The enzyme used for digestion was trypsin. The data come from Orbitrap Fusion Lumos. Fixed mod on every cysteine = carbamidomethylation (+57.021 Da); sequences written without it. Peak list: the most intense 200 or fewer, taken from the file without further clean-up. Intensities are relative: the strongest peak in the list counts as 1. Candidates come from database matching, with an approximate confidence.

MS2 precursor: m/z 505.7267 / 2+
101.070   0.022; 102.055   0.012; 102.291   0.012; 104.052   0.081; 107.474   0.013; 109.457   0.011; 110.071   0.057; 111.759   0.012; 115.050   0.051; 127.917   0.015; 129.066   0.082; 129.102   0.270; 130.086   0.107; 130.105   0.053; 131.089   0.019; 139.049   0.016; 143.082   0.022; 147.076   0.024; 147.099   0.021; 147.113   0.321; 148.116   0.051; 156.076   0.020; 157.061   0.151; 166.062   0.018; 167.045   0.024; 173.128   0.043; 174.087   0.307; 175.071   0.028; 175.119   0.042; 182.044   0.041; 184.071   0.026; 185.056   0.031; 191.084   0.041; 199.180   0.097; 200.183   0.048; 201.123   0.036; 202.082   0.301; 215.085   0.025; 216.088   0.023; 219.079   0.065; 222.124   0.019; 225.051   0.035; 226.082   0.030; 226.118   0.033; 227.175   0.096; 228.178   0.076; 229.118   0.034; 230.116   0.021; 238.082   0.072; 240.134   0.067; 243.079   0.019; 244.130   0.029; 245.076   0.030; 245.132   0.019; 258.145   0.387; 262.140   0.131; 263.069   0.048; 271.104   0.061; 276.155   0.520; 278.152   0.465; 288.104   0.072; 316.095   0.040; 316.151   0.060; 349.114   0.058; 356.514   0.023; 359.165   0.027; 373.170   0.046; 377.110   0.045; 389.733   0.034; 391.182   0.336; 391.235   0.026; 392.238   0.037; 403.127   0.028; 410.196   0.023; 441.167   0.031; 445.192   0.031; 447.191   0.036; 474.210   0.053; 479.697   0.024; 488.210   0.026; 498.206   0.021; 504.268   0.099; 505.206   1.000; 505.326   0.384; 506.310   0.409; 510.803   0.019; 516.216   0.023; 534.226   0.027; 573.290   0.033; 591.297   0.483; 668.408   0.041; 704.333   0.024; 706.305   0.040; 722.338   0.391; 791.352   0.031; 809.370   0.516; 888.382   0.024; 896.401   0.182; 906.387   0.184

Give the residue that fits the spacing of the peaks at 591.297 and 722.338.
The difference is 131.041, which corresponds to methionine (M), residue mass 131.040.

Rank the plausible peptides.
NSSMSLDEK (99%)

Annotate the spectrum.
{"276.155": "y2", "809.370": "y7", "591.297": "y5", "722.338": "y6", "258.145": "y2-H2O", "391.182": "y3", "147.113": "y1", "174.087": "a2", "202.082": "b2", "129.102": "y1-H2O", "896.401": "y8", "157.061": "int. SS-H2O", "130.086": "y1-NH3", "104.052": "imm. M", "219.079": "int. SM", "271.104": "b3-H2O", "316.151": "int. SLD", "130.105": "y1-H2O M+1", "148.116": "y1 M+1", "373.170": "y3-H2O", "173.128": "int. SL-CO", "191.084": "int. SM-CO", "447.191": "int. MSLD", "201.123": "int. SL", "229.118": "int. LD", "573.290": "y5-H2O", "185.056": "b2-NH3", "445.192": "int. SLDE", "791.352": "y7-H2O", "245.076": "int. DE", "175.071": "int. SS", "403.127": "b4-NH3", "184.071": "b2-H2O", "147.076": "int. SS-CO", "704.333": "y6-H2O", "131.089": "y1-NH3 M+1", "102.055": "imm. E"}